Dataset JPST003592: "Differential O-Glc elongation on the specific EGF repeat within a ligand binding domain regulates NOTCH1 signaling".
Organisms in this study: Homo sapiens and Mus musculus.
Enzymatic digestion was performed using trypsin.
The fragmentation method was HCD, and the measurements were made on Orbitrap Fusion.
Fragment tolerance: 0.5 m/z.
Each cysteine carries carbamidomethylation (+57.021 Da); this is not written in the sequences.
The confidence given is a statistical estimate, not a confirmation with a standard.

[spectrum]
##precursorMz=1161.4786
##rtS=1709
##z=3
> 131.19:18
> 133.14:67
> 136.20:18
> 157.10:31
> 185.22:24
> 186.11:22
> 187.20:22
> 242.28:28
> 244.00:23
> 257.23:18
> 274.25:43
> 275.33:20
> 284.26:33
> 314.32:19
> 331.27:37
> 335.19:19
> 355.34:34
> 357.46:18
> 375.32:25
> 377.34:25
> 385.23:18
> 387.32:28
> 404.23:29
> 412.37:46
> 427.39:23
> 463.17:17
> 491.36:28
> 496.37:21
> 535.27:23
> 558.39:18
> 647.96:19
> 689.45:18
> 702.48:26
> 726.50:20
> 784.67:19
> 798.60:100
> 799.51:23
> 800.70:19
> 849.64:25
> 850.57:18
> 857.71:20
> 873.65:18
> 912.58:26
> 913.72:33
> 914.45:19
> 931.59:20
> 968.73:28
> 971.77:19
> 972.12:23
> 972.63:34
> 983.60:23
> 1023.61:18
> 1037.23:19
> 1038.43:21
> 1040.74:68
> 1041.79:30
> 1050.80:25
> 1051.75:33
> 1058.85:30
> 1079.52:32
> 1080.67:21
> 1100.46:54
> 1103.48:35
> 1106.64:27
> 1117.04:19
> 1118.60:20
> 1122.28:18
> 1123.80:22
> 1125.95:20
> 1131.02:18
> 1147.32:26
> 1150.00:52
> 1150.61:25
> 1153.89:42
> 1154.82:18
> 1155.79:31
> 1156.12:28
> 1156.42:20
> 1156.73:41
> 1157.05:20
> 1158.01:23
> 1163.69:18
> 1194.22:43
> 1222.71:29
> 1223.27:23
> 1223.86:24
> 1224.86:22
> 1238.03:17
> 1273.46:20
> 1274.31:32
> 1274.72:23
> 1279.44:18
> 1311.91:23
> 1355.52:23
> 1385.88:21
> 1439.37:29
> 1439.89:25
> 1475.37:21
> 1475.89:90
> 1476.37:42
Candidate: ICTCPSGYTGPACSQDVDECALGANPCEHAGK 90%
Elemental formula: C139H216N42O53S5 | Protein match: Neurogenic locus notch homolog protein 1 (Notch1, Q01705) | Residues: 397-428 | Taxon: Mus musculus
Annotation: imm(Y) (136.20) | b2 (274.25) | b3-H2O (357.46) | b3 (375.32) | y4 (412.37) | b4 (535.27) | y7 (798.60) | y7 M+1 (799.51) | y8 (912.58) | y9 (983.60) | y29+++ (1037.23) | y10 (1040.74) | y10 M+1 (1041.79) | y11 (1153.89) | y11 M+1 (1154.82) | precursor-H2O+++ (1155.79) | b21-H2O++ (1156.73)